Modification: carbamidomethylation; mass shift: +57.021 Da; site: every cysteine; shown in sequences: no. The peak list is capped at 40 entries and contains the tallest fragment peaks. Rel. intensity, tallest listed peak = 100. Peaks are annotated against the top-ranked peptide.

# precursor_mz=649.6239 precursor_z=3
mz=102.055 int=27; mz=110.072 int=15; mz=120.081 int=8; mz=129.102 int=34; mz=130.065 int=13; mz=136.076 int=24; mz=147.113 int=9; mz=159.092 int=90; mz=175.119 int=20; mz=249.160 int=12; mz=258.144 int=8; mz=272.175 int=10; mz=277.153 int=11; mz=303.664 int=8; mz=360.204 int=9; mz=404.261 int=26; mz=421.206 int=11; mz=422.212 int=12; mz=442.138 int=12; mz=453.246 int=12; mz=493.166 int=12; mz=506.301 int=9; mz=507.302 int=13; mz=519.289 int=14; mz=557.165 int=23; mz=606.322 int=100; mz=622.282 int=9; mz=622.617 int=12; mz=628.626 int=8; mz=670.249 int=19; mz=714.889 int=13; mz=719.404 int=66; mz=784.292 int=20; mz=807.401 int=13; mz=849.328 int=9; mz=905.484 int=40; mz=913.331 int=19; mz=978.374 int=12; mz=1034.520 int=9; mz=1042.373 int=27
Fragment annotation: Imm-E at 102.055 | Imm-H at 110.072 | Imm-W at 159.092 | y1 at 175.119 | y5++ at 303.664 | y6++ at 360.204 | y3 at 404.261 | b3 at 442.138 | y7++ at 453.246 | b4-CH4SO at 493.166 | y4 at 519.289 | b4 at 557.165 | y5 at 606.322 | b5 at 670.249 | y6 at 719.404 | b6 at 784.292 | y7 at 905.484 | b7 at 913.331 | b8-CH4SO at 978.374 | y8 at 1034.520 | b8 at 1042.373
Candidates, best first: {"(fo)-M(ox)HEDINEEWISDKTR": "80%", "(fo)-MH(ox)EDINEEWISDKTR": "10%"}
Taxon: Mus musculus; Measured neutral mass: 1945.850 Da

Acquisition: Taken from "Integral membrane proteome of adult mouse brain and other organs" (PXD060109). Taxon: Mus musculus. The sample: genotype: wild type; material: forebrain; extract: integral membrane fraction (carbonate-extracted); time: adult. The digest was prepared with trypsin.